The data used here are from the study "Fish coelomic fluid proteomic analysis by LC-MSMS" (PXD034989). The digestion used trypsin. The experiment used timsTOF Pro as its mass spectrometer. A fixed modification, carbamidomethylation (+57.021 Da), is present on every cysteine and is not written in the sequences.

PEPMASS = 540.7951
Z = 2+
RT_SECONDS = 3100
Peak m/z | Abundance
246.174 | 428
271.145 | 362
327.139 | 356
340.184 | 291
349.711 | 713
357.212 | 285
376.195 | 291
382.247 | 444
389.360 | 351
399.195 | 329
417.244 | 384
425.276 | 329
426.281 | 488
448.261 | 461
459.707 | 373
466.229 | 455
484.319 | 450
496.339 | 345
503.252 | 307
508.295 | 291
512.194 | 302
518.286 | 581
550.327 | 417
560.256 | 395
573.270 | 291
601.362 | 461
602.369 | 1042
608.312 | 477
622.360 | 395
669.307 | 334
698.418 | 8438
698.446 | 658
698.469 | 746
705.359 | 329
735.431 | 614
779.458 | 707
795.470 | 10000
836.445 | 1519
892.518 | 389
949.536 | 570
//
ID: MGPPPLLEAR (99%)
Chemical formula: C48H81N13O13S
Precursor error: -3.8 ppm
Cleavages seen: 5 of 9
Protein match: Complement component c3b, tandem duplicate 2 (LOC109047018, A0A8C2FSH7)
Residues: 786-795
Precursor neutral mass: 1079.576 Da
Residues whose order the peaks leave open: L6-R10
Peak labels:
- 795.470: y7
- 698.418: y6
- 349.711: y6++
- 949.536: y9
- 601.362: y5
- 892.518: y8